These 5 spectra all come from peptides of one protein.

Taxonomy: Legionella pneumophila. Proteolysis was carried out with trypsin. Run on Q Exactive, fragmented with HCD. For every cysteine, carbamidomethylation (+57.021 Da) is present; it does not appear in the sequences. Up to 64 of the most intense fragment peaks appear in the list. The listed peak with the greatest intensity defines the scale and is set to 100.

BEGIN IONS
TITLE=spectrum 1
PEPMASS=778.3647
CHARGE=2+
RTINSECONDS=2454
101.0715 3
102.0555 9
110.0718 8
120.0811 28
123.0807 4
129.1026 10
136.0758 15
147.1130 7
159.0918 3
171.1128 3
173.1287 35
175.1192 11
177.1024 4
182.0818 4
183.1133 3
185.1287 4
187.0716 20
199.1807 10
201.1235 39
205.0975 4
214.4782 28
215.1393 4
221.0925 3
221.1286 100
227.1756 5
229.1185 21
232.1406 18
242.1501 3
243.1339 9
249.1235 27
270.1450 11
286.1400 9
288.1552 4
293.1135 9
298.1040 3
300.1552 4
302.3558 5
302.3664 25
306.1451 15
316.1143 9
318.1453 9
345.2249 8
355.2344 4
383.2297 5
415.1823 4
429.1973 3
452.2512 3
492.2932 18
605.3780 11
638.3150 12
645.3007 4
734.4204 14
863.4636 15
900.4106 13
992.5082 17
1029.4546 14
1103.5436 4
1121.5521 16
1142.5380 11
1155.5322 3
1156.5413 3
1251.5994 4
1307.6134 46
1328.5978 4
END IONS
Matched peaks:
a2: 221.1286
y11: 1307.6134
immonium F: 120.0811
b2: 249.1235
internal-GE: 187.0716
y2: 232.1406
y4: 492.2932
y8: 992.5082
y9: 1121.5521
b3: 306.1451
y7: 863.4636
y6: 734.4204
y1: 175.1192
y5: 605.3780
internal-GEE: 316.1143
internal-EI: 243.1339
immonium E: 102.0555
y3: 345.2249
internal-EI-CO: 215.1393
y9-H2O: 1103.5436
internal-FG: 205.0975
internal-FG-CO: 177.1024
y11-H2O 2+: 645.3007
internal-GEE-H2O: 298.1040
internal-LG: 171.1128
Suggested sequence: TFGEEEEEIFLGR (99%)

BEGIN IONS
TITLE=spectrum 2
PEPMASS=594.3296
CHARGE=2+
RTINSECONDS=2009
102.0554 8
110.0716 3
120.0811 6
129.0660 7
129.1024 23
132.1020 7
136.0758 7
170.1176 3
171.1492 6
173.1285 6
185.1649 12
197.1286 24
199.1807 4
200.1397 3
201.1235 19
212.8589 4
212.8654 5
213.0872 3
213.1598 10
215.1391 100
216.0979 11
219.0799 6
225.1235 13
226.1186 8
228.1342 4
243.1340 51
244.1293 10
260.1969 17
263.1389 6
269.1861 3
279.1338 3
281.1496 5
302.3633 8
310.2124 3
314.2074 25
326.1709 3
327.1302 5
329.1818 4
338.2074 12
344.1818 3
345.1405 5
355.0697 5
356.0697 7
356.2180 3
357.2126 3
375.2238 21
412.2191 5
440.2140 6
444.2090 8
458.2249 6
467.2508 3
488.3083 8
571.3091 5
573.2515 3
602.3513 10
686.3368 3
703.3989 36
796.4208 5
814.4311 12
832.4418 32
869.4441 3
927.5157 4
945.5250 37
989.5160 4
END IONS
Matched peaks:
a2: 215.1391
b2: 243.1340
y8: 945.5250
y6: 703.3989
y7: 832.4418
y3: 375.2238
y2: 260.1969
b2-H2O: 225.1235
y7-H2O: 814.4311
b3-H2O: 338.2074
internal-TN: 216.0979
internal-DK: 244.1293
y5: 602.3513
y4: 488.3083
internal-TNID: 444.2090
a1: 102.0554
y1: 132.1020
internal-LETN: 458.2249
internal-ETN-H2O: 327.1302
internal-ETN: 345.1405
internal-TNI: 329.1818
y8-H2O: 927.5157
internal-NI: 228.1342
internal-LET-H2O: 326.1709
b4-H2O: 467.2508
internal-LET: 344.1818
internal-NI-CO: 200.1397
y3-H2O: 357.2126
b3: 356.2180
Suggested sequence: EILETNIDKL (99%)

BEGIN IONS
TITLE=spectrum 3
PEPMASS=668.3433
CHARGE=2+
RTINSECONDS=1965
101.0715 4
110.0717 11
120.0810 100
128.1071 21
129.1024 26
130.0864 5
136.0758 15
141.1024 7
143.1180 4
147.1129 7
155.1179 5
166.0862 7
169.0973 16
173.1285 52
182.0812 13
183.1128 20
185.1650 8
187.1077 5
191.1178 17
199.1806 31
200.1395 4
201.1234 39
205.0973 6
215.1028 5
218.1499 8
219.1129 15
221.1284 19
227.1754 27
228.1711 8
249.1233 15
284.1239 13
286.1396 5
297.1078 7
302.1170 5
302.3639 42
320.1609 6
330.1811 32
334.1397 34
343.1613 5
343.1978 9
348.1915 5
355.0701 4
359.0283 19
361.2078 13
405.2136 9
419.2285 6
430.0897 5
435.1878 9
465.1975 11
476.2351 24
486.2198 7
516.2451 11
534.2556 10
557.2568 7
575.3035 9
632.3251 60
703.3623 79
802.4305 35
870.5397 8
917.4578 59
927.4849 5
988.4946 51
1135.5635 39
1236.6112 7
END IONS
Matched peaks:
immonium F: 120.0810
y7: 703.3623
y6: 632.3251
y9: 917.4578
a2: 173.1285
y10: 988.4946
y11: 1135.5635
b2: 201.1234
y8: 802.4305
internal-FAD: 334.1397
b3-H2O: 330.1811
y1-H2O: 129.1024
y4: 476.2351
b2-H2O: 183.1128
internal-TF-CO: 221.1284
internal-FA-CO: 191.1178
internal-TF: 249.1233
internal-FA: 219.1129
y3: 361.2078
b5-H2O: 516.2451
b5: 534.2556
internal-TFAD: 435.1878
y3-H2O: 343.1978
y5: 575.3035
y2: 218.1499
y1: 147.1129
y12: 1236.6112
internal-TFA: 320.1609
b4: 419.2285
b3: 348.1915
internal-DV-CO: 187.1077
y1-NH3: 130.0864
internal-DVAG: 343.1613
internal-ADV: 286.1396
internal-DV: 215.1028
y2-H2O: 200.1395
Suggested sequence: VTFADVAGVDE[Methyl]AK (90%)

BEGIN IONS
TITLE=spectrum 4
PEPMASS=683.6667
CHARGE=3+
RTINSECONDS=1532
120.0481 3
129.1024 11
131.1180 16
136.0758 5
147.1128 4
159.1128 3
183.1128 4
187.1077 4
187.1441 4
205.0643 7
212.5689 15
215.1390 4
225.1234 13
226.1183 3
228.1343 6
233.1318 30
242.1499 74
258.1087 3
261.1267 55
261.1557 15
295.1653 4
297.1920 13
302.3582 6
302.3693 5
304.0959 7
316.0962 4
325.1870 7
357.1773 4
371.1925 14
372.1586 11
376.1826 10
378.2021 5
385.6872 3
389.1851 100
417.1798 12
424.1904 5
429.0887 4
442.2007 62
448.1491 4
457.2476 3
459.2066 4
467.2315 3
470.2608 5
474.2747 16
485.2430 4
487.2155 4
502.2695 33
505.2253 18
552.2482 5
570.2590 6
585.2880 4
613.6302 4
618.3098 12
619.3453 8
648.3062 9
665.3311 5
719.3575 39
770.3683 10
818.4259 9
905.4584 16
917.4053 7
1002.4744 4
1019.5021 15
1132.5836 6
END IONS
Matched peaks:
b2: 242.1499
y6: 719.3575
y4: 505.2253
y8: 905.4584
y9: 1019.5021
y2: 261.1557
b3: 371.1925
b2-NH3: 225.1234
y5: 618.3098
y1-H2O: 129.1024
b7: 770.3683
y3: 376.1826
y7: 818.4259
b8: 917.4053
y10: 1132.5836
b4: 470.2608
y9-NH3: 1002.4744
y1: 147.1128
internal-DQGM[Oxidation]: 448.1491
y4-H2O: 487.2155
internal-TIED: 459.2066
internal-QEV: 357.1773
b5: 585.2880
Suggested sequence: LQEVDQGM[Oxidation]INSVTIEDNK (99%)

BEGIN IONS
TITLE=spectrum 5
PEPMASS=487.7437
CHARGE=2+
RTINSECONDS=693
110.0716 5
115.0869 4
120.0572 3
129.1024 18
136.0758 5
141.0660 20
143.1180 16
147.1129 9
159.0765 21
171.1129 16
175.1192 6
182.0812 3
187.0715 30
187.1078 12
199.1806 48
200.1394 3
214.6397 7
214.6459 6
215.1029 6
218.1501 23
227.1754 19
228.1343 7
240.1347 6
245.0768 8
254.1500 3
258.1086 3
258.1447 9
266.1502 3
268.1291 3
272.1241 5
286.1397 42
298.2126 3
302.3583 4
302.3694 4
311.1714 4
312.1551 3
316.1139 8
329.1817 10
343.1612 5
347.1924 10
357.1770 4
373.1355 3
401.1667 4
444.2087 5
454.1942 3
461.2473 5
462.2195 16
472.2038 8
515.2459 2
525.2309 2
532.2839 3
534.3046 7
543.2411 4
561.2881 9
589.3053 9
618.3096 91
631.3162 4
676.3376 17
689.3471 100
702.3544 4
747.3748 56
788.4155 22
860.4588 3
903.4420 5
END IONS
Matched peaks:
y7: 689.3471
y6: 618.3096
b3: 286.1397
b2: 187.0715
y2: 218.1501
y8: 788.4155
a2: 159.0765
y1-H2O: 129.1024
y4: 462.2195
internal-VA: 171.1129
internal-VA-CO: 143.1180
internal-DV-CO: 187.1078
y3: 347.1924
y3-H2O: 329.1817
a3: 258.1447
y1: 147.1129
y5: 561.2881
internal-DEA: 316.1139
internal-DE: 245.0768
internal-VAG: 228.1343
internal-DV: 215.1029
y9: 903.4420
y4-H2O: 444.2087
internal-DVAG: 343.1612
internal-GVD: 272.1241
b4: 357.1770
internal-GVDE: 401.1667
y2-H2O: 200.1394
b3-H2O: 268.1291
Suggested sequence: ADVAGVDEAK (99%)

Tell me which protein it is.
ATP-dependent zinc metalloprotease FtsH (ftsH, A0AAN5T7W4).

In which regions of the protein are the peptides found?
LQEVDQGMINSVTIEDNK (41-58), VTFADVAGVDEAK (153-165), ADVAGVDEAK (156-165), TFGEEEEEIFLGR (520-532), EILETNIDKL (565-574).

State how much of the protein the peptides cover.
The peptides include 54 of the 639 residues of the protein (8%).